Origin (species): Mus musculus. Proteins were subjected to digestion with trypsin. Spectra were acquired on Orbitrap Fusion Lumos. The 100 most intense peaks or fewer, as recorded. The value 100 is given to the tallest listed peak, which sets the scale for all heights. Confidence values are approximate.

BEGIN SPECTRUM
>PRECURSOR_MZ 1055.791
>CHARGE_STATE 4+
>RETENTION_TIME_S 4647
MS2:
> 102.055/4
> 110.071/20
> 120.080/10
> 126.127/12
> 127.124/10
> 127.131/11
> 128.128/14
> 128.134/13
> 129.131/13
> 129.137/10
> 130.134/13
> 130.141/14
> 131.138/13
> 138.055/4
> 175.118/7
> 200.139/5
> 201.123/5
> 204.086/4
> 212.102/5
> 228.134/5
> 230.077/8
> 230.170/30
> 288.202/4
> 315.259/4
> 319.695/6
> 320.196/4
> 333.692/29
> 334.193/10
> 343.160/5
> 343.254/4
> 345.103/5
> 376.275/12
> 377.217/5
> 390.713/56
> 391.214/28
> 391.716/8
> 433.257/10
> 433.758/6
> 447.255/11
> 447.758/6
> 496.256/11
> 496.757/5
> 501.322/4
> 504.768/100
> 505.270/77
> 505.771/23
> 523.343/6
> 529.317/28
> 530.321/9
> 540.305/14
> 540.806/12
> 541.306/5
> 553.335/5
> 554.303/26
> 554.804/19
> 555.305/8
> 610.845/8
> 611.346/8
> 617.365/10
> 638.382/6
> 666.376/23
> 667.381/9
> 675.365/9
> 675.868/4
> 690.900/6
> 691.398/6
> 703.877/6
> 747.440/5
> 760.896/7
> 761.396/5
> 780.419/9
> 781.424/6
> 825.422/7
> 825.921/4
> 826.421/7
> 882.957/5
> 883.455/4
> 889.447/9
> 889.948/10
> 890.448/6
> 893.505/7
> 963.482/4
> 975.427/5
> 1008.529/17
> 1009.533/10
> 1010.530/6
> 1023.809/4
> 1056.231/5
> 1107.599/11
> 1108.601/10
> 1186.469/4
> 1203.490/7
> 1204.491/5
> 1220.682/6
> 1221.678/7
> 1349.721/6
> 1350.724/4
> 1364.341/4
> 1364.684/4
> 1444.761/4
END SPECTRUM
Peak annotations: 343.254 [b1+ +[+229.1629]-L] | 529.317 [b3+ +GE] | 666.376 [b4+ +H] | 333.692 [b4++] | 780.419 [b5+ +N] | 390.713 [b5++] | 893.505 [b6+ +I] | 447.255 [b6++] | 1008.529 [b7+ +D] | 504.768 [b7++] | 1107.599 [b8+ +V] | 554.303 [b8++] | 1220.682 [b9+ +L] | 610.845 [b9++] | 1349.721 [b10+ +E] | 675.365 [b10++] | 703.877 [b11++ +G] | 760.896 [b12++ +N] | 825.422 [b13++ +E] | 889.447 [b14++ +Q] | 230.077 [y2-H2O+] | 343.160 [y3-H2O+] | 496.256 [b7-NH3++] | 315.259 [a1+] | 501.322 [a3+] | 638.382 [a4+] | 200.139 [internal NI-CO] | 212.102 [internal PN] | 228.134 [internal NI] | 102.055 [Imm-E] | 110.071 [Imm-H] | 120.080 [Imm-F] | 230.170 [tag ion] | 126.127 [reporter ion] | 127.124 [reporter ion] | 127.131 [reporter ion] | 128.128 [reporter ion] | 128.134 [reporter ion] | 129.131 [reporter ion] | 129.137 [reporter ion] | 130.134 [reporter ion] | 130.141 [reporter ion] | 131.138 [reporter ion] | 334.193 [b4++ isotope] | 391.214 [b5++ isotope] | 391.716 [b5++ 2nd isotope] | 447.758 [b6++ isotope] | 496.757 [b7-NH3++ isotope] | 505.270 [b7++ isotope] | 505.771 [b7++ 2nd isotope] | 530.321 [b3+ isotope] | 554.804 [b8++ isotope] | 555.305 [b8++ 2nd isotope] | 611.346 [b9++ isotope] | 667.381 [b4+ isotope] | 675.868 [b10++ isotope] | 761.396 [b12++ isotope] | 781.424 [b5+ isotope] | 825.921 [b13++ isotope] | 826.421 [b13++ 2nd isotope] | 889.948 [b14++ isotope] | 890.448 [b14++ 2nd isotope] | 1009.533 [b7+ isotope] | 1010.530 [b7+ 2nd isotope] | 1108.601 [b8+ isotope] | 1221.678 [b9+ isotope] | 1350.724 [b10+ isotope]
Hits:
* [+229.1629]-LGEHNIDVLEGNEQFINAAK[+229.1629]IITHPNFNGNTLDN	fairly confident
Theoretical neutral mass: 4219.1704 Da
Matched intensity: 82%
Organism: Sus scrofa
Peptide ends: one end was not made by the enzyme
Stretches of unproven order: G2-E3, F15-N34